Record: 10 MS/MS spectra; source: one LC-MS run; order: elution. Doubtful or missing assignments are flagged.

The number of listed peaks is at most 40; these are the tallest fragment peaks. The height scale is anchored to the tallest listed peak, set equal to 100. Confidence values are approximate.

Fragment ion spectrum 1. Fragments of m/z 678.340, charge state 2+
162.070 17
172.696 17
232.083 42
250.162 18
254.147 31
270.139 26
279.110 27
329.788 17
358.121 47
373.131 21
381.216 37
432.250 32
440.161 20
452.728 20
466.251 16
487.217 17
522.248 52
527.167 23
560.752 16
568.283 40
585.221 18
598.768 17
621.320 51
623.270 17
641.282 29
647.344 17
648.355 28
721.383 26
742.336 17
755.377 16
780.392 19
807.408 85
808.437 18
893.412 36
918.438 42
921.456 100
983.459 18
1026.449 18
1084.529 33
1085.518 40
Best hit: ASLYNSVVSNSSK, probability 90%
Intensity explained: 31%; Bond coverage: 5 of 12; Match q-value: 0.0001
Annotated peaks: b3-H2O at 254.15, y9-NH3^2 at 452.73, y5 at 522.25, y6 at 621.32, y8 at 807.41, b9 at 921.46, y10 at 1084.53

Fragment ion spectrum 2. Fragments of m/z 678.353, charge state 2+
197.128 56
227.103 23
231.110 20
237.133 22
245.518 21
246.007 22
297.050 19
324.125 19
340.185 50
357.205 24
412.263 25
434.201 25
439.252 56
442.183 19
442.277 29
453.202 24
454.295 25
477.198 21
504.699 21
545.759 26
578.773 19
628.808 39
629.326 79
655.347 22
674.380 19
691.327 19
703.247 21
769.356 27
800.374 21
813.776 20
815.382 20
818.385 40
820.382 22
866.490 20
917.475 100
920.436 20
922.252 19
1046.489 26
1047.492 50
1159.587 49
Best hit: VPLEVQEADEVK, probability 90%
Intensity explained: 33%; Bond coverage: 4 of 11; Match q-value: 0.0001
Annotated peaks: b2 at 197.13, internal PLE at 340.19, b4 at 439.25, y7-H2O at 800.37, y7 at 818.39, y8 at 917.48, y9 at 1046.49, y10 at 1159.59

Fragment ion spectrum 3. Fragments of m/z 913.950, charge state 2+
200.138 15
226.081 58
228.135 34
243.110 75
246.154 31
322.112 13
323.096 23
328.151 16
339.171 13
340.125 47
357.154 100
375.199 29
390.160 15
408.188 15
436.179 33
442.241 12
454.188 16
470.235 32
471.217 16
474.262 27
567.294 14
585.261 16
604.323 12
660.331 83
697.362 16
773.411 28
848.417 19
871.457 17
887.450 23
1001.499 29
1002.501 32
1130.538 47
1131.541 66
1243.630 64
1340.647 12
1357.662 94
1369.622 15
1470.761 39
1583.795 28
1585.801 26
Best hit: NQNINLENNLGEVEAR, probability 99%
Intensity explained: 74%; Bond coverage: 12 of 15; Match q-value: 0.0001
Annotated peaks: internal NI-CO at 200.14, b2-NH3 at 226.08, internal NI at 228.14, b2 at 243.11, y2 at 246.15, b3-NH3 at 340.13, b3 at 357.15, y3 at 375.20, a4 at 442.24, b4 at 470.24, internal NLEN at 471.22, y4 at 474.26, y6 at 660.33, b6 at 697.36, y7 at 773.41, y15-NH3^2 at 848.42, y8 at 887.45, y9 at 1001.50, y9+i at 1002.50, y10 at 1130.54, y11 at 1243.63, y12-NH3 at 1340.65, y12 at 1357.66, y13 at 1470.76

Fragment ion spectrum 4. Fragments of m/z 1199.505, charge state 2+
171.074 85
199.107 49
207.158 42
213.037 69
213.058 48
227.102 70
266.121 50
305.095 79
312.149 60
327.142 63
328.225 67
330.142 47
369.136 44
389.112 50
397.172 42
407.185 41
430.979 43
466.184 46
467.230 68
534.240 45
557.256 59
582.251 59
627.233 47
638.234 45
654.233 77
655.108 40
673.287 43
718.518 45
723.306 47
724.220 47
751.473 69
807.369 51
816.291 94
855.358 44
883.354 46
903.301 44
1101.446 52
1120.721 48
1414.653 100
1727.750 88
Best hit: DTPENNPDTPFDFTPENYER, probability 90%
Intensity explained: 21%; Bond coverage: 5 of 19; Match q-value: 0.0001
Annotated peaks: y3 at 467.23, b6-NH3 at 654.23, y6 at 807.37, a8 at 855.36, b8 at 883.35, y11 at 1414.65, y14 at 1727.75

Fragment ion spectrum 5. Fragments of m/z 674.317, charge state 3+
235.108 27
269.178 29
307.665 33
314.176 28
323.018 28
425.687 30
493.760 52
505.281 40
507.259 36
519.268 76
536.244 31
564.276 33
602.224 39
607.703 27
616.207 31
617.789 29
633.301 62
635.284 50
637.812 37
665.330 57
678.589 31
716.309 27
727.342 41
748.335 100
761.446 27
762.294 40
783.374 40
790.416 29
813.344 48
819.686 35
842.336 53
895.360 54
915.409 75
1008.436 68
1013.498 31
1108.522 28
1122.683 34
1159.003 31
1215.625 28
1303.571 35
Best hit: AQEHIFGMVLM(+15.99)NDWSAR, probability 90%
Intensity explained: 23%; Bond coverage: 5 of 16; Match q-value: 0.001
Annotated peaks: y4 at 519.27, y6 at 748.34, b7 at 783.37, y7 at 895.36, b16-NH3^2 at 915.41, b9 at 1013.50

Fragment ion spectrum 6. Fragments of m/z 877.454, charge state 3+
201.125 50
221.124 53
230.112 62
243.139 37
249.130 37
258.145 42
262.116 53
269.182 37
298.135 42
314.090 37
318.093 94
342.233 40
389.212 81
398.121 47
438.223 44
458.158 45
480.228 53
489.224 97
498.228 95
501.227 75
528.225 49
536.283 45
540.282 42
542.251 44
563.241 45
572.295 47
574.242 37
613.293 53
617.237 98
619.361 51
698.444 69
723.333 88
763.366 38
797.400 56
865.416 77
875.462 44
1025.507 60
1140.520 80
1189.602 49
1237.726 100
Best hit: QQGPSPQGSQLDVAPQSLNPEVLLK, probability 60%
Annotated peaks: b5-H2O at 480.23, b5 at 498.23, y11^2 at 619.36, y6 at 698.44, b7 at 723.33, y11 at 1237.73

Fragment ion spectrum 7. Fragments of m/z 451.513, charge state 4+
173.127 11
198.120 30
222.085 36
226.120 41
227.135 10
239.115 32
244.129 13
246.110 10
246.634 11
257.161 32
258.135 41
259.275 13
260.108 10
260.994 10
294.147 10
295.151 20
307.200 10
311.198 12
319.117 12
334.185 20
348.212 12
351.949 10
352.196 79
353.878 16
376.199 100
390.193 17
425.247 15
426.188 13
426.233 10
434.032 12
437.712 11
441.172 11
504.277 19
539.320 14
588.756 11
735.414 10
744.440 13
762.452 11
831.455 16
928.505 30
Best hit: THLPLSLLPQSLLDQK, probability 90%
Intensity explained: 34%; Bond coverage: 6 of 15; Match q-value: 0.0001
Annotated peaks: b2 at 239.12, y2-H2O at 257.16, b3-H2O at 334.19, b3 at 352.20, y3 at 390.19, internal LPQS at 426.23, internal PQSLL at 539.32, b7-H2O at 744.44, b7 at 762.45, y7 at 831.46, y8 at 928.51

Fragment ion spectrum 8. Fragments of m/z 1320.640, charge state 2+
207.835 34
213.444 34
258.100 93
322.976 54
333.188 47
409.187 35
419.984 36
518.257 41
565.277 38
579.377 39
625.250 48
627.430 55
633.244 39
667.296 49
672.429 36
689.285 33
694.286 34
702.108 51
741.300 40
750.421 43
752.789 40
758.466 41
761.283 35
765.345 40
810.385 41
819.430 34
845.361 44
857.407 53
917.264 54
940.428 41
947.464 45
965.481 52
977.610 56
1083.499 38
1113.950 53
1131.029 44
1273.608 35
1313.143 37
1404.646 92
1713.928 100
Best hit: ASGFDFSQVLALSGAGQQHGSVYWK, probability 60%
Annotated peaks: y2 at 333.19, b6 at 625.25, b7-H2O at 694.29, y13 at 1404.65

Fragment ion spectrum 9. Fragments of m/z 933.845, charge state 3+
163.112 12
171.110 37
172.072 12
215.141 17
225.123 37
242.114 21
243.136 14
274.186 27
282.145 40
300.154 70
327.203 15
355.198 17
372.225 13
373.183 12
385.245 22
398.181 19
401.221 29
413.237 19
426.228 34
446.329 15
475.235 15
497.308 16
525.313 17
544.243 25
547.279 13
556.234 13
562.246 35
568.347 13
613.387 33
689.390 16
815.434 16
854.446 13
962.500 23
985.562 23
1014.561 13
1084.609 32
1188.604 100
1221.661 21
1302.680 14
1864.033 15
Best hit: ELGLPSGIAVAASLIDAHAGGLGVIGADVR, probability 60%
Annotated peaks: b2-H2O at 225.12, internal PSG at 242.11, y2 at 274.19, b3-H2O at 282.15, b3 at 300.15, internal GLGV at 327.20, internal GLPS at 355.20, a4 at 385.25, b4 at 413.24, y12 at 1084.61, y13 at 1221.66

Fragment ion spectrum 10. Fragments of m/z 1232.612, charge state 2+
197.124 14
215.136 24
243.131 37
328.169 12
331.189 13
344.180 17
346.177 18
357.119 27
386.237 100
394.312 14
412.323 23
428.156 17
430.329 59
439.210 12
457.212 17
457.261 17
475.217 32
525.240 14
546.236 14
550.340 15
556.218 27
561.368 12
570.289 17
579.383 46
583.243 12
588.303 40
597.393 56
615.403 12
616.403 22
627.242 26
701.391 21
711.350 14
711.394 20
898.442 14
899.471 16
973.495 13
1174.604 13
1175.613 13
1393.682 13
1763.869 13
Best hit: LEITMLSQGVSMLYSFFMPAAK, probability 90%
Intensity explained: 44%; Bond coverage: 8 of 21; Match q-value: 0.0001
Annotated peaks: a2 at 215.14, b2 at 243.13, internal ITM-H2O at 328.17, internal EIT at 344.18, internal ITM at 346.18, y4 at 386.24, b4 at 457.26, internal EITM at 475.22, b5-H2O at 570.29, b5 at 588.30, b6 at 701.39, y8 at 898.44, b9 at 973.50, y10 at 1174.60, y10+i at 1175.61, y16 at 1763.87

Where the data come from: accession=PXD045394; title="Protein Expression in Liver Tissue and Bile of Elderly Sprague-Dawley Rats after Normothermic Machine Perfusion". The sample was taken from Rattus norvegicus. The sample: strain: Sprague-Dawley; material: liver tissue. Protease for the digest: trypsin. Data were collected on impact II.